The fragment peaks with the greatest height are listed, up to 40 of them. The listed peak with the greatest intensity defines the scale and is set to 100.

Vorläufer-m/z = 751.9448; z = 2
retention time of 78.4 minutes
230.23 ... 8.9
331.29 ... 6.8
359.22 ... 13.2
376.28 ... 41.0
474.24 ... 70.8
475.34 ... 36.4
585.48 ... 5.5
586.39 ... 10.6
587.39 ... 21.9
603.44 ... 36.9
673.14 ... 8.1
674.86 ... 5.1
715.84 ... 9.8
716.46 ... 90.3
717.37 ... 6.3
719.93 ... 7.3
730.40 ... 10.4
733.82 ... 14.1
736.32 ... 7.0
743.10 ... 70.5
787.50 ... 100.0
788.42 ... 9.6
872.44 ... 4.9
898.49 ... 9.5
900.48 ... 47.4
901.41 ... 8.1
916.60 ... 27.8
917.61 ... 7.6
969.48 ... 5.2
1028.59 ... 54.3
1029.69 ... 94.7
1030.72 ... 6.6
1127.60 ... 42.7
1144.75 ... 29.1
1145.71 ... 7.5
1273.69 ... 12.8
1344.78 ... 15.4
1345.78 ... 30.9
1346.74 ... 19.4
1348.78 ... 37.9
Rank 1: [TMT6plex]-EDLEALQVK[TMT6plex]
Posterior probability: 0.99
Runners-up: -
Elemental formula: C61[13C]8H117N13[15N]2O21; Intensity explained: 78%; Backbone bonds with an ion: 8 of 8; Taxon: Homo sapiens
Assigned peaks: 331.29 is a(1); 359.22 is b(1); 376.28 is y(1); 474.24 is b(2); 585.48 is y(3)-H2O; 586.39 is y(3)-NH3; 587.39 is b(3); 603.44 is y(3); 716.46 is y(4); 717.37 is y(4) M+1; 743.10 is prec-H2O++; 787.50 is y(5); 788.42 is y(5) M+1; 872.44 is a(6); 898.49 is y(6)-H2O; 900.48 is b(6); 901.41 is b(6) M+1; 916.60 is y(6); 917.61 is y(6) M+1; 1028.59 is b(7); 1029.69 is y(7); 1030.72 is y(7) M+1; 1127.60 is b(8); 1144.75 is y(8); 1145.71 is y(8) M+1

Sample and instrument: The sample analysed here came from Homo sapiens. Recorded for this sample: fraction: 17. The digestion used trypsin. Acquired on Orbitrap Fusion Lumos with CID. Fragment masses are of low resolution, good to about 0.5 m/z.